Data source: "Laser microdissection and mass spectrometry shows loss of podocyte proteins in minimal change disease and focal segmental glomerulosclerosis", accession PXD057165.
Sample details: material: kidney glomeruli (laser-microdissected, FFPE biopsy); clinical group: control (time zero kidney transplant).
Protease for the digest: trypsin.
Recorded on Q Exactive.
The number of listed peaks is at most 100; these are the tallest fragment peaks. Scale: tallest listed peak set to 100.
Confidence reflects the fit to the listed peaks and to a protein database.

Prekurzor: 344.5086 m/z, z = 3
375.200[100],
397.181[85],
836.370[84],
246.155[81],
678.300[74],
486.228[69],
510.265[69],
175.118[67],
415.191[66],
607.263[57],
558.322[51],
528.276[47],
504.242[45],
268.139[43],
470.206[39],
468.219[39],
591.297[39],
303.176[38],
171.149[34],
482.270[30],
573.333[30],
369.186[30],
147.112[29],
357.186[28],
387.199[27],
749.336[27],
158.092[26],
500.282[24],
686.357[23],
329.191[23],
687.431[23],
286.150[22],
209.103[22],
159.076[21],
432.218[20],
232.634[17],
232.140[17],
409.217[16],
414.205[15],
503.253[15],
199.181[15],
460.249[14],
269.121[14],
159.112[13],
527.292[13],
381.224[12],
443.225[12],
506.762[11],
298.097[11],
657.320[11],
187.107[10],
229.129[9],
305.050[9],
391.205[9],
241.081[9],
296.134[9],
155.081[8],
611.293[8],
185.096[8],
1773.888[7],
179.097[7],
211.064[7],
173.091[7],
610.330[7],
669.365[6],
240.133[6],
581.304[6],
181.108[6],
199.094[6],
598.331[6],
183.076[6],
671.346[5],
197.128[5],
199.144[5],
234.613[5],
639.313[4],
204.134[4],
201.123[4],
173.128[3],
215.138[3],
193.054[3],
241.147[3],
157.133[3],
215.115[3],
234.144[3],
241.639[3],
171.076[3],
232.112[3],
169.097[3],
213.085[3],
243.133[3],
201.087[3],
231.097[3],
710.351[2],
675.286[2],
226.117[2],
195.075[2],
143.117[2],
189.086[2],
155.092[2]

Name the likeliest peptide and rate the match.
ERELEEAR, high, 99%

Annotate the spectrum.
| m/z | ion |
|---|---|
| 158.092 | y1-NH3 |
| 173.091 | int(EA-CO) |
| 175.118 | y1 |
| 179.097 | y3-H2O^2 |
| 183.076 | int(EA-H2O) |
| 199.094 | b3-H2O^2 |
| 201.087 | int(EA) |
| 215.138 | int(EL-CO) |
| 229.129 | y2-NH3 |
| 243.133 | int(EL) |
| 246.155 | y2 |
| 268.139 | b2-H2O |
| 269.121 | b2-NH3 |
| 286.150 | b2 |
| 357.186 | y3-H2O |
| 375.200 | y3 |
| 387.199 | a3 |
| 397.181 | b3-H2O |
| 415.191 | b3 |
| 443.225 | y7-NH3^2 |
| 486.228 | y4-H2O |
| 500.282 | a4 |
| 504.242 | y4 |
| 510.265 | b4-H2O |
| 528.276 | b4 |
| 639.313 | b5-H2O |
| 657.320 | b5 |

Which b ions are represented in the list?
b2, b3, b4 and b5.

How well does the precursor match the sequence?
The calculated value is m/z 344.5087, and the resulting error is -0.4 ppm.

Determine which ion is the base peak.
Assignment for m/z 375.200: y3, i.e. the last 3 residues (EAR), charge 1+.

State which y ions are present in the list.
y1, y2, y3 and y4.